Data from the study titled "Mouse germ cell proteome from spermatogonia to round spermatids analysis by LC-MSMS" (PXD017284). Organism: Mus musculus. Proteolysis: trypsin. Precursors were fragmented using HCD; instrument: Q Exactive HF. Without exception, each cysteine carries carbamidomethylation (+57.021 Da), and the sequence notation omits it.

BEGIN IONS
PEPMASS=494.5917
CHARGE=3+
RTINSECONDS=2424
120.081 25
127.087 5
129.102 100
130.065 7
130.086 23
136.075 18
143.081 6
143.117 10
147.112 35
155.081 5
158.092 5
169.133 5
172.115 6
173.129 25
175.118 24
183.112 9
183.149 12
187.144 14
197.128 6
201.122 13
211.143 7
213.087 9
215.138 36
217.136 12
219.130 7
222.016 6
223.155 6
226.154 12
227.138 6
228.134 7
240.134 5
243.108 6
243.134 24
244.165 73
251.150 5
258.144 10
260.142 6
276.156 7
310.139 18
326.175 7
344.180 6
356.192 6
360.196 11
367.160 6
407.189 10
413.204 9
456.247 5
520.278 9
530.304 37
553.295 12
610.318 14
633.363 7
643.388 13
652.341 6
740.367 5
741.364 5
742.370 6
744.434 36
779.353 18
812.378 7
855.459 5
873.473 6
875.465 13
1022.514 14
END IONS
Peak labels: {"147.112": "y_1 +K", "244.165": "y_2 +P", "456.247": "y_4 +PD", "553.295": "y_5 +P", "610.318": "y_6 +G", "812.378": "y_8 +SD", "1022.514": "y_10 +PL", "201.122": "b_2 +LS", "129.102": "y_1-H2O", "130.086": "y_1-NH3", "226.154": "y_2-H2O", "227.138": "y_2-NH3", "183.112": "b_2-H2O", "173.129": "a_2", "310.139": "int. PPD", "367.160": "int. DGPP", "407.189": "int. PPDP", "413.204": "int. PLSD"}
Best candidate: LSMKPLSDGPPDPK - 0.99
Modified residues: none
Elemental formula: C65H108N16O21S
Calculated mass: 1480.7596 Da
Precursor error: -4.2 ppm
Intensity explained: 44%
Backbone bonds with an ion: 8 of 13
Protein: Brefeldin A-inhibited guanine nucleotide-exchange protein 1 (Arfgef1, G3X9K3)
Position in protein: 430-443
Protein's organism: Mus musculus
Order not shown by the fragments: L1-S2, M3-K4, P5-L6, S7-D8, P11-D12
Looks chimeric with: LETLGIGQR (2+, m/z 493.78): y_1 175.118, b_2 243.134, b_3 344.180, y_3 360.196, y_5 530.304, y_6 643.388, y_7 744.434, y_8 873.473